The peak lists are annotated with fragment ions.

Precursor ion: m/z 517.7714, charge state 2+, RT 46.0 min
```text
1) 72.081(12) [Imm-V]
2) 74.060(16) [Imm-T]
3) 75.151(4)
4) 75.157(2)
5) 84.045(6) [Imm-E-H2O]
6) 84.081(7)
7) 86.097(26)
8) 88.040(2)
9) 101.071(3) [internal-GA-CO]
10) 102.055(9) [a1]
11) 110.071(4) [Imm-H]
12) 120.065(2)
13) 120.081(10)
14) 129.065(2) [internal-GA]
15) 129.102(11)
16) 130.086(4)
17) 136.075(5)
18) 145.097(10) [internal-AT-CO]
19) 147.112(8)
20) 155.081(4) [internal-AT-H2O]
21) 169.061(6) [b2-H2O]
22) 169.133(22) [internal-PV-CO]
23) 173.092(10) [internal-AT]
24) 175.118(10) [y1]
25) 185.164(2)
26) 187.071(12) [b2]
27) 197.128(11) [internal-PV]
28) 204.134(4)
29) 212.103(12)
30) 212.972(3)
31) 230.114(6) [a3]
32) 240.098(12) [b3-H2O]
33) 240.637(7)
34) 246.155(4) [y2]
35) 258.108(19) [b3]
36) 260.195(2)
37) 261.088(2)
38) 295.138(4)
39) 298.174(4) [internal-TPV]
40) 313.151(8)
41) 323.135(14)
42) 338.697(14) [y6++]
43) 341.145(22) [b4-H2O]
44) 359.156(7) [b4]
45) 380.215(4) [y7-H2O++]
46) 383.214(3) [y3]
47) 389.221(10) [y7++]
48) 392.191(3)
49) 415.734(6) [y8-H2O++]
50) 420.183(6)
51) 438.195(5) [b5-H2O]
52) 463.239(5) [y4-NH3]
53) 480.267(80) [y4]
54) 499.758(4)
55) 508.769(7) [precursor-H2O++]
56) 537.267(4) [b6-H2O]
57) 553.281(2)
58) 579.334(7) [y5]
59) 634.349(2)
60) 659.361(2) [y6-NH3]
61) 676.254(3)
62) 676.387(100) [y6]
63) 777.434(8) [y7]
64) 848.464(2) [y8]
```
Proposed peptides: {"EGATPVPHAR": "99%"}
Modified residues: none
Elemental formula: C44H71N15O14
Calculated monoisotopic mass: 1033.5305 Da
Backbone bonds with an ion: 8 of 9
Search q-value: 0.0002
Organism: Bos taurus
Precursor neutral mass: 1033.528 Da
Cleavage: one end was not made by the enzyme

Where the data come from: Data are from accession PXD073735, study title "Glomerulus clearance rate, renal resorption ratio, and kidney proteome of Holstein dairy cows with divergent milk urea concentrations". Species of origin: Bos taurus. Sample conditions: strain: German Holstein; material: kidney cortex and medulla; medium: total mixed ration, 15% crude protein. Digestion protease: trypsin. The mass spectrometer used for acquisition was Q Exactive HF.